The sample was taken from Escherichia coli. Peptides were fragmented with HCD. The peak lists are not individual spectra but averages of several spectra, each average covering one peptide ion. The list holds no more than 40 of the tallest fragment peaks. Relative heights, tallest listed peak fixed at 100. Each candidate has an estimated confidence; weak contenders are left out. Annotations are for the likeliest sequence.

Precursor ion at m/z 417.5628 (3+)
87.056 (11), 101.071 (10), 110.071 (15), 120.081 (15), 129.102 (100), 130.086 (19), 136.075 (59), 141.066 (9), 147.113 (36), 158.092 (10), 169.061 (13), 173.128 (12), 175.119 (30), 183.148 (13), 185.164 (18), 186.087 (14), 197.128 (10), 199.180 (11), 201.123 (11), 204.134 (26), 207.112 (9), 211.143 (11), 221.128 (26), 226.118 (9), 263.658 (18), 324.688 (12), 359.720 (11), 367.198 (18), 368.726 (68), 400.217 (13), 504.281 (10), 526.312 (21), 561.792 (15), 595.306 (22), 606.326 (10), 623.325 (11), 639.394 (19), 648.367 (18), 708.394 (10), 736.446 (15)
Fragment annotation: 87.06 is Imm-N | 129.10 is y1-H2O | 130.09 is y1-NH3 | 136.08 is Imm-Y | 147.11 is y1 | 204.13 is y2 | 226.12 is b2-H2O | 367.20 is y3 | 504.28 is y9(2+) | 561.79 is y10(2+) | 595.31 is y5 | 708.39 is y6
ID: KDGNKLDLYGK - 0.99
Mods: none
Elemental formula: C55H91N15O18
Stretches of unproven order: G3-K5, D7-L8